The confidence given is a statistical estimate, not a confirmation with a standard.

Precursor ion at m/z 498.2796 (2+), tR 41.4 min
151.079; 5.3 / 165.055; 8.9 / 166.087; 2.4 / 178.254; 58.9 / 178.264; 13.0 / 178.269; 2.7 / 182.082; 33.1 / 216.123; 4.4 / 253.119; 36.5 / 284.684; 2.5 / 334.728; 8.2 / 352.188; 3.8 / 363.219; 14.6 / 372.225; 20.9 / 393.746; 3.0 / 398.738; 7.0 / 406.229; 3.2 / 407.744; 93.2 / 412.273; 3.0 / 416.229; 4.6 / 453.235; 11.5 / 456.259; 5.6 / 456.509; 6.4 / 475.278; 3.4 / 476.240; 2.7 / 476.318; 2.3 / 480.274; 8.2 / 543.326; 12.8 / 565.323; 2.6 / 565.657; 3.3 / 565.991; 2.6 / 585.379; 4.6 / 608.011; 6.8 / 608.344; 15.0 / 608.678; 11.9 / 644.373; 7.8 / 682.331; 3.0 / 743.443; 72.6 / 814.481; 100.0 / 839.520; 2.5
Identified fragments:
mz,ion
182.082,y1+
253.119,y2+
352.188,y3+
453.235,y4+
543.326,b5+
644.373,b6+
743.443,b7+
372.225,b7++
814.481,b8+
407.744,b8++
363.219,b7-H2O++
398.738,b8-H2O++
Interpretation: RSVTVTVAY
Conf.: confident
Modified residues: none
Monoisotopic mass: 994.5447 Da
Matched intensity: 67%
Neutral mass: 994.545 Da
Stretches of unproven order: R1-V5

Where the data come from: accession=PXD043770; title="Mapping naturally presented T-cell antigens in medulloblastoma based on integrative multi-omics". The sample was taken from Homo sapiens. Experimental condition: material: brain tumor tissue; clinical group: medulloblastoma; extract: HLA class I immunoprecipitation (W6/32). Undigested sample; no protease applied. Acquisition details: instrument Orbitrap Fusion Lumos, fragmentation CID.